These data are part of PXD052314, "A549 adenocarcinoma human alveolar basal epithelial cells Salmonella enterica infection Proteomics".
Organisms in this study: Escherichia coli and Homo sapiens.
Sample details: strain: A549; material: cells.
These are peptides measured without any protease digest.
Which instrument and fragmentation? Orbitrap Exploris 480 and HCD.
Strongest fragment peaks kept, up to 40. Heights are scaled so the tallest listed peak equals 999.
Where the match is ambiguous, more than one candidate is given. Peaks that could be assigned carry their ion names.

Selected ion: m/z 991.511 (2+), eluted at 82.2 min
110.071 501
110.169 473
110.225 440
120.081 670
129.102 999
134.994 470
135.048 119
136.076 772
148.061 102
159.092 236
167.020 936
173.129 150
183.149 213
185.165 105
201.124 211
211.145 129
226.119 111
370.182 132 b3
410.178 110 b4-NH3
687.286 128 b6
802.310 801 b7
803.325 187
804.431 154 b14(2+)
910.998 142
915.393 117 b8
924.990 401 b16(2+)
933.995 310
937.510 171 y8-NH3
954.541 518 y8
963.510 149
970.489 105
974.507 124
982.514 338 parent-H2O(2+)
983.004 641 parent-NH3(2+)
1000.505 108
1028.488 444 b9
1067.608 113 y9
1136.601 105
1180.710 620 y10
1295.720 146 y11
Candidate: [+42.0106]-GNRGMEDLIPLVNRLQD
How sure: 90%
Modifications: acetylation on the N-terminus
Elemental formula: C83H140N26O28S
Protein match: Dynamin-1 (DNM1, Q05193)
Residues: 2-18
Residues the ladder does not order: G1-R3, G4-E6, P10-R14, L15-Q16